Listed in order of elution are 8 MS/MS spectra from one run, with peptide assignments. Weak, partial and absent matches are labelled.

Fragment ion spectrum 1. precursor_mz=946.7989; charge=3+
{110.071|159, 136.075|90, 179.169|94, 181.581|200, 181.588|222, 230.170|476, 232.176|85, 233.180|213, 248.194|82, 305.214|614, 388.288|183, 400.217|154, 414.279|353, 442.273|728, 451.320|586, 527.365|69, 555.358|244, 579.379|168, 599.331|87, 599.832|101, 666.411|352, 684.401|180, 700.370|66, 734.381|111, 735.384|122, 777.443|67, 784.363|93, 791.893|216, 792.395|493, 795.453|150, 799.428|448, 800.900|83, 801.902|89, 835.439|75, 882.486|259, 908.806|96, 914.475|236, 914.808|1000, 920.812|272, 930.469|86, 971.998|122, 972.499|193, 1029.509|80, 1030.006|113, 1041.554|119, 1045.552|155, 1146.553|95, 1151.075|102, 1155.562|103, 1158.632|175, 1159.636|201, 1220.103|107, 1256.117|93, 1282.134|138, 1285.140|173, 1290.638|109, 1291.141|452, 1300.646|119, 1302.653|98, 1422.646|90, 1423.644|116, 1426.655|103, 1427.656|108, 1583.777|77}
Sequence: [+304.2071]-HLEDLERSNS[+79.9663]DIYSESQK[+304.2071]
Estimated probability: 0.60
Alternatives: [+304.2071]-HLEDLERS[+79.9663]NSDIYSESQK[+304.2071] (0.35)
The doubt is over which residue is modified.
Source protein: Glideosome-associated protein 45 (GAP45, Q8I5I8)
Protein positions: 94-111
Organism: Plasmodium falciparum
Fragment assignments under the best match: immonium H 110.071 | immonium Y 136.075 | whole tag 305.214 | b4++ 400.217 | a1 414.279 | b1 442.273 | y1 451.320 | a2 527.365 | b2 555.358 | y2 579.379 | b7++ 599.331 | b7++ M+1 599.832 | y3 666.411 | b3 684.401 | b10-H3PO4++ 734.381 | y4-H2O 777.443 | b11-H3PO4++ 791.893 | y4 795.453 | b4 799.428 | y5 882.486 | b6 1041.554 | y6 1045.552 | y7 1158.632 | y7 M+1 1159.636 | y9-H2O 1422.646 | y9-NH3 1423.644

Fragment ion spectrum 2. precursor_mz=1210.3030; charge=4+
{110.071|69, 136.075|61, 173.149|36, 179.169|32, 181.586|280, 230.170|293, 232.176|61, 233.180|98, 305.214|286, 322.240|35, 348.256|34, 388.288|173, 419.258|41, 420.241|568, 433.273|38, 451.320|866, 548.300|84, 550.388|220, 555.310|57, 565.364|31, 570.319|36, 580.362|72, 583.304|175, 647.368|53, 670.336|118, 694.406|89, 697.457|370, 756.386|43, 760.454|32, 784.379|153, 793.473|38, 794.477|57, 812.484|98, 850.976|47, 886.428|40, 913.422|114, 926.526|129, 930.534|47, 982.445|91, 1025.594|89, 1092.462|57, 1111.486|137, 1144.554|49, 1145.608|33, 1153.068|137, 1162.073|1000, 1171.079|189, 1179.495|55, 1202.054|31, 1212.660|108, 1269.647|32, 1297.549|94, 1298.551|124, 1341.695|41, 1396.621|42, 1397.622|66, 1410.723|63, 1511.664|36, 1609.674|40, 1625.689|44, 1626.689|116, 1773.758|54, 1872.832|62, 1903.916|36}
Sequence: [+304.2071]-QDVLYETDK[+304.2071]PQT[+79.9663]MDEAS[+79.9663]YEETVDEDAHHVNEK[+304.2071]
Estimated probability: 0.10
Alternatives: [+304.2071]-QDVLYETDK[+304.2071]PQTMDEAS[+79.9663]YEET[+79.9663]VDEDAHHVNEK[+304.2071] (0.10); [+304.2071]-QDVLY[+79.9663]ETDK[+304.2071]PQTMDEAS[+79.9663]YEETVDEDAHHVNEK[+304.2071] (0.10); [+304.2071]-QDVLYETDK[+304.2071]PQTMDEAS[+79.9663]Y[+79.9663]EETVDEDAHHVNEK[+304.2071] (0.10)
The doubt is over which residue is modified.
Fragment assignments under the best match: immonium H 110.071 | immonium Y 136.075 | whole tag 305.214 | b1 433.273 | y1 451.320 | b2 548.300 | y2 580.362 | b3 647.368 | y3 694.406 | b4 760.454 | y4 793.473 | b9++ 850.976 | y5 930.534

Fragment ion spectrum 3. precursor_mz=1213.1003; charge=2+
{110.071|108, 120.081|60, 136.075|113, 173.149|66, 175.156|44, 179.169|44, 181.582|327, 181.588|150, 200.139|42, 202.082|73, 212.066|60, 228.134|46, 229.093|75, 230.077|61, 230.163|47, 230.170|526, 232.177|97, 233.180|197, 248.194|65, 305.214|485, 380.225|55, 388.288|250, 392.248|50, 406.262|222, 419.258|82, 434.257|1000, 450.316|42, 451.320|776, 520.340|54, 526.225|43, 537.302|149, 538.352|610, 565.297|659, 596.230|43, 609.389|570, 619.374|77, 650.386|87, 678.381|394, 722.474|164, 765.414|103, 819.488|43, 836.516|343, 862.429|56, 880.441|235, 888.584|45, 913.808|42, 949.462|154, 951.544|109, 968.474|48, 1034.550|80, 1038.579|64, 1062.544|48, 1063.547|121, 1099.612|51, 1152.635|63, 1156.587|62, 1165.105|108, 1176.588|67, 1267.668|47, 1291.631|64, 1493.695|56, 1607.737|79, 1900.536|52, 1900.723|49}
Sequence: [+304.2071]-EMLSDS[+79.9663]LNNSNNIASK[+304.2071]
Estimated probability: 0.75
Alternatives: [+304.2071]-EMLSDSLNNS[+79.9663]NNIASK[+304.2071] (0.25)
The doubt is over which residue is modified.
Source protein: Eukaryotic translation initiation factor 3 subunit C (PF3D7_1206200, Q8I5Y3)
Protein positions: 555-570
Organism: Plasmodium falciparum
Fragment assignments under the best match: int(LN-CO) 200.139 | int(NS) 202.082 | int(LN) 228.134 | int(NN) 229.093 | whole tag 305.214 | a1 406.262 | b1 434.257 | y1 451.320 | y2-H2O 520.340 | a2 537.302 | y2 538.352 | b2 565.297 | y3 609.389 | a3 650.386 | b3 678.381 | y4 722.474 | b4 765.414 | y5-NH3 819.488 | y5 836.516 | b5-H2O 862.429 | b5 880.441 | b6-H3PO4 949.462 | b7-H3PO4 1062.544 | b8-H3PO4 1176.588

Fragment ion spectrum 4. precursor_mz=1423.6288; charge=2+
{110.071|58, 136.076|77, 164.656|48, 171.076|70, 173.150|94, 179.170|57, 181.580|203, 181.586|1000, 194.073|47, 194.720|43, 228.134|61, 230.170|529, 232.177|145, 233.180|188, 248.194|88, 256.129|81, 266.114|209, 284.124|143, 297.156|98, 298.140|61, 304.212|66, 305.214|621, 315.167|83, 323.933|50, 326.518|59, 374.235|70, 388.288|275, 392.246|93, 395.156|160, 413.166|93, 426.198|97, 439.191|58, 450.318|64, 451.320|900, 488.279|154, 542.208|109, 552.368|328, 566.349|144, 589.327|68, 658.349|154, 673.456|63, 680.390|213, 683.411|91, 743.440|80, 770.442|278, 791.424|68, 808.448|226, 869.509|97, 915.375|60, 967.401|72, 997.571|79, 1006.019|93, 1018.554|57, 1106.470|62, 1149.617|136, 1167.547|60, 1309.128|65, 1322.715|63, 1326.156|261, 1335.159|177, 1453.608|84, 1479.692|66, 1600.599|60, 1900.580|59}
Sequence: [+42.0106]-AST[+79.9663]EEVS[+79.9663]QERSENSIQVSMTK[+304.2071]
Estimated probability: 0.35
Alternatives: [+42.0106]-AS[+79.9663]TEEVS[+79.9663]QERSENSIQVSMTK[+304.2071] (0.30); [+42.0106]-ASTEEVSQERS[+79.9663]ENS[+79.9663]IQVSMTK[+304.2071] (0.10)
The doubt is over which residue is modified.
Fragment assignments under the best match: b3-H3PO4 284.124 | int(NSI-H2O) 297.156 | whole tag 305.214 | int(NSI) 315.167 | b4-H3PO4 413.166 | y1 451.320 | b5-H3PO4 542.208 | y2 552.368 | y3 683.411 | y4 770.442 | y5 869.509 | y6 997.571

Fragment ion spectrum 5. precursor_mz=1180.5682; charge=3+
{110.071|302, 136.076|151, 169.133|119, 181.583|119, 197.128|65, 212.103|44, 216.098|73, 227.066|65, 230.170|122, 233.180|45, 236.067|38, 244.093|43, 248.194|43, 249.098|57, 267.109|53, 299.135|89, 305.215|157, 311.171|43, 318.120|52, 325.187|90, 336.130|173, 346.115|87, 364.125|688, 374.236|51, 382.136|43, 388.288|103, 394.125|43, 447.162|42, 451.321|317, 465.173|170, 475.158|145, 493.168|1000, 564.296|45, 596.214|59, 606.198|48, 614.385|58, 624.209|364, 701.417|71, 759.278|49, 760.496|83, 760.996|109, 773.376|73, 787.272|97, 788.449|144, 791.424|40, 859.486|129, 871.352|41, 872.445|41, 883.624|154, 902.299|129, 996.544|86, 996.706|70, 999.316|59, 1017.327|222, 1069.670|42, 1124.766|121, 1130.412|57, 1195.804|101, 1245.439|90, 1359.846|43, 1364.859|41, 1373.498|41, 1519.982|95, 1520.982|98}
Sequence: [+42.0106]-SDHEMYDNIDAGAS[+79.9663]QTYPVQAGAIK[+304.2071]K[+304.2071]
Estimated probability: 0.45
Alternatives: [+42.0106]-SDHEMYDNIDAGASQT[+79.9663]YPVQAGAIK[+304.2071]K[+304.2071] (0.30); [+42.0106]-SDHEMYDNIDAGASQTY[+79.9663]PVQAGAIK[+304.2071]K[+304.2071] (0.10); [+42.0106]-S[+79.9663]DHEMYDNIDAGASQTYPVQAGAIK[+304.2071]K[+304.2071] (0.10)
The doubt is over which residue is modified.
Source protein: Eukaryotic translation initiation factor 5A (PF3D7_1204300, Q8I603)
Protein positions: 2-27
Organism: Plasmodium falciparum
Fragment assignments under the best match: immonium H 110.071 | immonium Y 136.076 | int(PV-CO) 169.133 | int(PV) 197.128 | b2-H2O 227.066 | int(DAG) 244.093 | int(HE-H2O) 249.098 | int(HE) 267.109 | whole tag 305.215 | int(PVQ) 325.187 | b3-H2O 364.125 | b3 382.136 | y1 451.321 | b4-H2O 493.168 | b5-H2O 624.209 | y9++ 760.496 | y9++ M+1 760.996 | b6-H2O 787.272 | y2 883.624 | b7-H2O 902.299 | y3 996.706 | b8-NH3 1017.327 | y5 1124.766 | b9-NH3 1130.412 | y6 1195.804 | b10-NH3 1245.439 | b12-NH3 1373.498 | y9 1519.982 | y9 M+1 1520.982

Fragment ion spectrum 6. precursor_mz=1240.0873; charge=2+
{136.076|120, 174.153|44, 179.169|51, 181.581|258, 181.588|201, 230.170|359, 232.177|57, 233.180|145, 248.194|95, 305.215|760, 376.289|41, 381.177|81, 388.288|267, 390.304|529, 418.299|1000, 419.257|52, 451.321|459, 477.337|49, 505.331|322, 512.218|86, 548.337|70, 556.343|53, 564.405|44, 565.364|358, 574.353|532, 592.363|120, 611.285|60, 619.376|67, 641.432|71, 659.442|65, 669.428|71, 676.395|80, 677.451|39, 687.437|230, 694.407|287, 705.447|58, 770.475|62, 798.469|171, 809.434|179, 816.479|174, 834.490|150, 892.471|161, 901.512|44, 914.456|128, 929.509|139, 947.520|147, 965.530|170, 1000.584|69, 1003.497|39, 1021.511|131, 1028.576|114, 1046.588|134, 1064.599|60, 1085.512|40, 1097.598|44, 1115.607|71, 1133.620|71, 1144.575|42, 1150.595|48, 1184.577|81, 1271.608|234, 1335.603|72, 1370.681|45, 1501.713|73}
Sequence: [+304.2071]-ISS[+79.9663]IEMVSYEM[+15.9949]DENK[+304.2071]
Estimated probability: 0.75
Alternatives: [+304.2071]-ISSIEMVS[+79.9663]YEM[+15.9949]DENK[+304.2071] (0.20)
The doubt is over which residue is modified.
Source protein: glutamate--cysteine ligase (PF3D7_0918900, Q8I2W4)
Protein positions: 222-236
Organism: Plasmodium falciparum
Fragment assignments under the best match: immonium Y 136.076 | whole tag 305.215 | a1 390.304 | b1 418.299 | y1 451.321 | a2 477.337 | b2 505.331 | y2-NH3 548.337 | y2 565.364 | b3-H3PO4 574.353 | y3-H2O 676.395 | b4-H3PO4 687.437 | y3 694.407 | y4 809.434 | b5-H3PO4 816.479 | y5-CH4SO 892.471 | b5 914.456 | b6-H3PO4 947.520 | y6-CH4SO 1021.511 | b7-H3PO4 1046.588 | y6 1085.512 | b8-H3PO4 1133.620 | b7 1144.575 | y7-CH4SO 1184.577 | y8-CH4SO 1271.608 | y8 1335.603 | y9-CH4SO 1370.681 | y10-CH4SO 1501.713

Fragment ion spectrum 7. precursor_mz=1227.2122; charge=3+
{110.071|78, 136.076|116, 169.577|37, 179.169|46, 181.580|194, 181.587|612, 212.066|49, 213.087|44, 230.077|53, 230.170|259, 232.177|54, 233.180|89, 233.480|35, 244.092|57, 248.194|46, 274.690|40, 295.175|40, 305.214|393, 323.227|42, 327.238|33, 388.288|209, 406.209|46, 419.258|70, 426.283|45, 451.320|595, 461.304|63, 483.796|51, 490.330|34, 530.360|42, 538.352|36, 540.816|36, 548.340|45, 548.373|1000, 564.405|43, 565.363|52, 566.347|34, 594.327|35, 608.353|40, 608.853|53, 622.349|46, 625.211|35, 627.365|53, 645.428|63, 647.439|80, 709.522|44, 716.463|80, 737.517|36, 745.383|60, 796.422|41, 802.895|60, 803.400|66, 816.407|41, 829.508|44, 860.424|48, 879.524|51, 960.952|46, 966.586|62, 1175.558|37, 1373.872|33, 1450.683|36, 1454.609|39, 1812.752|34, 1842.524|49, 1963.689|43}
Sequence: [+304.2071]-K[+304.2071]NDNYMDDNMS[+79.9663]IDDNDNYS[+79.9663]VPK[+304.2071]
Estimated probability: 0.95
Alternatives: n/a
Modifications: a TMTpro tag on the N-terminus, a TMTpro tag on K1, phosphorylation on S11, phosphorylation on S19 and a TMTpro tag on K22
Cleavages seen: 10 of 21
Source protein: RNA-binding protein, putative (PF3D7_0605100, C6KSP9)
Protein positions: 344-365
Organism: Plasmodium falciparum
Stretches of unproven order: M6-D7, N9-S19
Fragment assignments: immonium Y 136.076 | int(ND) 230.077 | y2++ 274.690 | whole tag 305.214 | b2++ 426.283 | y1 451.320 | b3++ 483.796 | y2-H2O 530.360 | b4++ 540.816 | y2 548.373 | b5++ 622.349 | y3 647.439 | a1 709.522 | y4-H3PO4 716.463 | b1 737.517 | b7++ 745.383 | y4-H2O 796.422 | b8++ 802.895 | b8++ M+1 803.400 | y5-H3PO4 879.524 | b3 966.586 | y12-H2O 1812.752

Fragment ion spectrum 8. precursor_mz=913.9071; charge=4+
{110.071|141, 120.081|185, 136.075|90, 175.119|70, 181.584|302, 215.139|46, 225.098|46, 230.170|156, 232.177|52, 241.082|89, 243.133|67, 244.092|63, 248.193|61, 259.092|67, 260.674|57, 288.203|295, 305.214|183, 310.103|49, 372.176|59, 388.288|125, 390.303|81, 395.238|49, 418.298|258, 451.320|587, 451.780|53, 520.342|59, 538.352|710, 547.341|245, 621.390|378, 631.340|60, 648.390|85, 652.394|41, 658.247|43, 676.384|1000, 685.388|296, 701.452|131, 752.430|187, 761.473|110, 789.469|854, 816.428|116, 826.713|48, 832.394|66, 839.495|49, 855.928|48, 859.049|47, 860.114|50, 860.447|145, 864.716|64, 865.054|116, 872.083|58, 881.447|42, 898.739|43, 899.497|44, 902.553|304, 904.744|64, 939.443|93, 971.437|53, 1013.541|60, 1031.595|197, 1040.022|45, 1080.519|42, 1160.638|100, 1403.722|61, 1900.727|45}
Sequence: [+304.2071]-LEEIIEENES[+79.9663]HTERT[+79.9663]EGDNFMM[+15.9949]SK[+304.2071]
Estimated probability: 0.45
Alternatives: [+304.2071]-LEEIIEENESHT[+79.9663]ERT[+79.9663]EGDNFMM[+15.9949]SK[+304.2071] (0.45); [+304.2071]-LEEIIEENES[+79.9663]HT[+79.9663]ERTEGDNFMM[+15.9949]SK[+304.2071] (0.10)
The doubt is over which residue is modified.
Source protein: Uncharacterized protein (PF3D7_1227700, Q8I5E1)
Protein positions: 201-224
Organism: Plasmodium falciparum
Fragment assignments under the best match: immonium H 110.071 | immonium F 120.081 | int(EI-CO) 215.139 | int(EE-H2O) 241.082 | int(EI) 243.133 | int(EN) 244.092 | int(EE) 259.092 | y2-H2O++ 260.674 | whole tag 305.214 | int(EEI) 372.176 | a1 390.303 | b1 418.298 | y1 451.320 | y2-H2O 520.342 | y2 538.352 | b2 547.341 | y3-CH4SO 621.390 | a3 648.390 | b3 676.384 | y3 685.388 | y4-CH4SO 752.430 | a4 761.473 | b4 789.469 | y4 816.428 | b12-H3PO4++ 855.928 | y5-CH4SO 899.497 | b5 902.553 | y6-CH4SO 1013.541 | b6 1031.595 | b7 1160.638 | b9 1403.722

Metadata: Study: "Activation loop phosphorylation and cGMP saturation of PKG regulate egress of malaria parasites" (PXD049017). organism=Plasmodium falciparum 3D7. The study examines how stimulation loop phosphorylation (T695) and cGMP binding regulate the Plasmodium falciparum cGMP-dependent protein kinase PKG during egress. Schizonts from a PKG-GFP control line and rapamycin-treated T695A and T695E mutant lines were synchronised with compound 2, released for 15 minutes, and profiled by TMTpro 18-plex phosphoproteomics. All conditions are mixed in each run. Sample details: strain: 3D7; material: schizonts; treatment: compound 2 for 2 h then washout for 15 min; extract: phosphopeptides (SMOAC TiO2 and Fe-NTA), high pH reversed-phase fraction; tmt mix: PKG-GFP control, pkg T695A and pkg T695E lines (rapamycin treated), 3 biological x 2 technical replicates; fraction: 4. Peptides were generated by digestion with trypsin. Mass spectrometer Orbitrap Eclipse, fragmentation HCD.